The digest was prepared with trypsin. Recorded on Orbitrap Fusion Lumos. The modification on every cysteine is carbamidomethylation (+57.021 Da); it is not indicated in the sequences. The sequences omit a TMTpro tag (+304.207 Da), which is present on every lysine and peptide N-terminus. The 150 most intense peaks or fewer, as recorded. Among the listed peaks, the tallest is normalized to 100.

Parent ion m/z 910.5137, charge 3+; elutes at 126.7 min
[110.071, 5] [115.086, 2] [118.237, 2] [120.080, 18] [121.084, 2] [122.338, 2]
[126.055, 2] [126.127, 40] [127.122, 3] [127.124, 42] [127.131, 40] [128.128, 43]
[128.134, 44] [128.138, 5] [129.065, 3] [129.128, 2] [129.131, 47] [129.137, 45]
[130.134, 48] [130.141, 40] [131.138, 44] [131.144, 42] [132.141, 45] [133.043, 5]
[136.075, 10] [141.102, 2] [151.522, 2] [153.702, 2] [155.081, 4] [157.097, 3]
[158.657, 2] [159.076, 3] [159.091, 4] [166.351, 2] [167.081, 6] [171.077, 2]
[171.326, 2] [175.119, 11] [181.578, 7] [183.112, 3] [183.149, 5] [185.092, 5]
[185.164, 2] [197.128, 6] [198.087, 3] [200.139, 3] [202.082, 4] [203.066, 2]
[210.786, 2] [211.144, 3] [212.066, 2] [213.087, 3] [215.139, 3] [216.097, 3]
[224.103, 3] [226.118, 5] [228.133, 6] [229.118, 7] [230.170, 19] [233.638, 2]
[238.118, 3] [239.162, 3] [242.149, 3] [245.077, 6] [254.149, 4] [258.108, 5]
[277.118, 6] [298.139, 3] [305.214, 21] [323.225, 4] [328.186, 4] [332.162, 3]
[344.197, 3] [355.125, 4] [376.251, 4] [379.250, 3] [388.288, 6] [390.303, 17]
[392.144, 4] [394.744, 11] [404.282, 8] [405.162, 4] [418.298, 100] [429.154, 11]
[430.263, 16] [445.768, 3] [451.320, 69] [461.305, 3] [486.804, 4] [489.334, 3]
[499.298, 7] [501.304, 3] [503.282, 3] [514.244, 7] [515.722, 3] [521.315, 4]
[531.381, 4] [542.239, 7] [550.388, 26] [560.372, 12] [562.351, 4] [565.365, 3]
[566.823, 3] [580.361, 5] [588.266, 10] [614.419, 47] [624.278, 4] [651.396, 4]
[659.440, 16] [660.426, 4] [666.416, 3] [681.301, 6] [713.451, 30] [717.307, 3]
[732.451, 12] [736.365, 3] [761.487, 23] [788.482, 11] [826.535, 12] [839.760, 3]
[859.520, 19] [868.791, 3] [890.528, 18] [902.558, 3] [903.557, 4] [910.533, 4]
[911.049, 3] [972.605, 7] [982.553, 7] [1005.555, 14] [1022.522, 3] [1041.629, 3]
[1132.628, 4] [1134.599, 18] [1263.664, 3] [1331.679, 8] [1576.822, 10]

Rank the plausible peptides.
IPVFEDEQSNIVDILYVK
Match confidence: very high
Could also be: none

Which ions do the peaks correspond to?
ion	m/z
immonium F	120.080
immonium F iso1	121.084
reporter	126.127
reporter	127.122
reporter	127.124
reporter	127.131
reporter	128.128
reporter	128.134
reporter	128.138
reporter	129.128
reporter	129.131
reporter	129.137
reporter	130.134
reporter	130.141
reporter	131.138
reporter	131.144
reporter	132.141
immonium Y	136.075
int PV	197.128
int QS-H2O	198.087
int NI-CO	200.139
int SN	202.082
int QS	216.097
int NI	228.133
int DI	229.118
int ED	245.077
int EQ	258.108
int FE	277.118
intact tag	305.214
int IVD	328.186
int PVF	344.197
a1	390.303
int FED	392.144
b1	418.298
y1	451.320
y2	550.388
int PVFED	588.266
b3	614.419
y3	713.451
int PVFEDE	717.307
b4	761.487
y4	826.535
b5	890.528
b6	1005.555
b7	1134.599
b9-H2O	1331.679
b11	1576.822

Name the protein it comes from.
Metal transporter CNNM4 (Cnnm4, Q69ZF7), residues 405 to 422.

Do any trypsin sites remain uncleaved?
No.

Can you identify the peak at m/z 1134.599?
mz=1134.599; ion=b7; description=the first 7 residues (IPVFEDE), charge 1+

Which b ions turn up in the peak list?
b1, b3, b4, b5, b6, b7 and b11.